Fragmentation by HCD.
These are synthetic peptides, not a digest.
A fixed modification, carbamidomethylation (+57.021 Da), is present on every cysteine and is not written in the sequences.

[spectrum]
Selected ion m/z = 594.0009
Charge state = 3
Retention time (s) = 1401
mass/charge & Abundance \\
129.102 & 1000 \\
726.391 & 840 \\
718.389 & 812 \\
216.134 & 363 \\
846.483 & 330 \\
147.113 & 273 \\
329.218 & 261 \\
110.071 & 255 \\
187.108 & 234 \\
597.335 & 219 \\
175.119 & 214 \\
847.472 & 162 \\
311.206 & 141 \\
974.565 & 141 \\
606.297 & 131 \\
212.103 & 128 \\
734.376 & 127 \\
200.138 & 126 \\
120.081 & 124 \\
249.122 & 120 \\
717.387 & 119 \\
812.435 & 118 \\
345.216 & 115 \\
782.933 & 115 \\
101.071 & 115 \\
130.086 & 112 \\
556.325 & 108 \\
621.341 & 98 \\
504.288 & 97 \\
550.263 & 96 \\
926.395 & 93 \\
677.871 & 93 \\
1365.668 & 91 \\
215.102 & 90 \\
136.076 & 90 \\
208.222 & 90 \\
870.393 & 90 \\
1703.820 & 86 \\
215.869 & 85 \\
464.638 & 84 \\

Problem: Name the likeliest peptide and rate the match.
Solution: SKIPNEHKKPAEVFR
Match confidence: very high

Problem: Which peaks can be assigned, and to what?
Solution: {"H immonium": 110.071, "F immonium": 120.081, "y1+": 175.119, "internal PN": 212.103, "b2+": 216.134, "b3-H2O+": 311.206, "b3+": 329.218, "y9++": 556.325, "internal PNEHK": 606.297, "y5+": 621.341, "y11++": 677.871, "y12-H2O++": 717.387, "y6+": 718.389, "y12++": 726.391, "y13++": 782.933, "y7+": 846.483}

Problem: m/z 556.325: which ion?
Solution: Identity of m/z 556.325: y9++ - the last 9 residues (HKKPAEVFR), charge 2+.

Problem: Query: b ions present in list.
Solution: b2 and b3.